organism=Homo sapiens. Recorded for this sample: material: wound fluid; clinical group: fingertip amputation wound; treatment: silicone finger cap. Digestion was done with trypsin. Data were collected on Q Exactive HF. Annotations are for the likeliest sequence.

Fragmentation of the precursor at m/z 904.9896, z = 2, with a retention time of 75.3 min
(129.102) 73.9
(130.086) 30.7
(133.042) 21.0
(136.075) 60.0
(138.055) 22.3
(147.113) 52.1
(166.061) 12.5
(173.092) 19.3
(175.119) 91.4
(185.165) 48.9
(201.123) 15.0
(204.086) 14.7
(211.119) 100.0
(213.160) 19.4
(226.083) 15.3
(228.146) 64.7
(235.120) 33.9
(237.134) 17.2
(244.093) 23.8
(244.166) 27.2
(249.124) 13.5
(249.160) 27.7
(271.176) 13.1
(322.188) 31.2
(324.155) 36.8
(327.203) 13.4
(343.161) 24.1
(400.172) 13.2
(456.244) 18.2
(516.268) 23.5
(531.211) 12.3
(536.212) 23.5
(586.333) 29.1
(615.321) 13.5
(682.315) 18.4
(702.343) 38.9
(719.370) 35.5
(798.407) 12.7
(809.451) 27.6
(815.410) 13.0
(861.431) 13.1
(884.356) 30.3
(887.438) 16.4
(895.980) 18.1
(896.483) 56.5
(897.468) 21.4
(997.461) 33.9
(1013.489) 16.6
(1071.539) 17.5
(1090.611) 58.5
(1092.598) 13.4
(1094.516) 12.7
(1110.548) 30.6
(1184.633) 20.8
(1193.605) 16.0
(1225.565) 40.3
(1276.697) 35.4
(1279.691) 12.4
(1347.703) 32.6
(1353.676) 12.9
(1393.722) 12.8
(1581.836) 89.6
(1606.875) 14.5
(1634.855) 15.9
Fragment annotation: {"b2-NH3+": 211.119, "y1+": 175.119, "y13+": 1581.836, "b2+": 228.146, "y9+": 1090.611, "precursor-NH3++": 896.483, "b6-NH3+": 702.343, "b6+": 719.370, "y10+": 1276.697, "y11+": 1347.703, "b5-NH3+": 516.268, "precursor-H2O++": 895.980, "b10+": 1193.605, "b14+": 1634.855, "a14+": 1606.875, "y2-NH3+": 271.176, "b12+": 1393.722, "b9+": 1094.516, "b7-H2O+": 798.407}
Shortlist:
#1 ARPHAWPFMVSLQLR, probability 0.99
Modified residues: none
Chemical formula: C84H129N25O18S
Calculated monoisotopic mass: 1807.9668 Da
Precursor mass error: -1.2 ppm
Matched intensity: 40%
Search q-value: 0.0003
From protein: Neutrophil elastase (ELANE, P08246)
Protein positions: 36-50
Observed mass: 1807.965 Da